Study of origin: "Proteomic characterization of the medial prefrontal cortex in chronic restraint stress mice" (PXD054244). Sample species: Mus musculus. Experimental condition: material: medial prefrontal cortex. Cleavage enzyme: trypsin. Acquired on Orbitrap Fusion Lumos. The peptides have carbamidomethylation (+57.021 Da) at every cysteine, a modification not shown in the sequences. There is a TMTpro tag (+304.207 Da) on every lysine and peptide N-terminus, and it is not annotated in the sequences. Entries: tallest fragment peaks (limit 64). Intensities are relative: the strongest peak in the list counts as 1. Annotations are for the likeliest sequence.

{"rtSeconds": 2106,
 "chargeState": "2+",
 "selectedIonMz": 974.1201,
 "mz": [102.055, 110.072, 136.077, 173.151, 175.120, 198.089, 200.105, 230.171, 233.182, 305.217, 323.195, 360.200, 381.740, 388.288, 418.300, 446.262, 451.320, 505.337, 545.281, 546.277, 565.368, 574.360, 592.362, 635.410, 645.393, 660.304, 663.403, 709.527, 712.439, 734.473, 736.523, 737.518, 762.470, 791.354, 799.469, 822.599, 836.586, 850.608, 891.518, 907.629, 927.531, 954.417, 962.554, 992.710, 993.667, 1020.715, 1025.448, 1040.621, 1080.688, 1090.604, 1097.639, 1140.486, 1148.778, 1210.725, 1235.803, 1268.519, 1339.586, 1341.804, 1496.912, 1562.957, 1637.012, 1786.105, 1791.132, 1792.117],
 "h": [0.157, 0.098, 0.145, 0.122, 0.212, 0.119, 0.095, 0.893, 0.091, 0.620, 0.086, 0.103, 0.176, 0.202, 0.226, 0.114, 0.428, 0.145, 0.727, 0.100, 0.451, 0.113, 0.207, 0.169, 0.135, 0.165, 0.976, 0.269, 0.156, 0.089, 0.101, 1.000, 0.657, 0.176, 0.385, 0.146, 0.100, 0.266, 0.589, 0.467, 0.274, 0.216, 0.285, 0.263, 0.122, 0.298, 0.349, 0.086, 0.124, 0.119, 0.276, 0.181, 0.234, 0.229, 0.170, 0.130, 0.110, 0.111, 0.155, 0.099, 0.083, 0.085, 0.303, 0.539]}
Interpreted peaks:
y1	451.320
y2	565.368
y3	712.439
y4	799.469
y5	927.531
y6	1040.621
y7	1097.639
y8	1210.725
b1	737.518
b2	850.608
b3	907.629
b4	1020.715
b5	1148.778
b6	1235.803
b8	1496.912
a1	709.527
a2	822.599
intact tag	305.217
Shortlist:
  KLGIQSFNK (almost certain, 99%)
Modifications: only the fixed ones
Species: Mus musculus
Residues the ladder does not order: none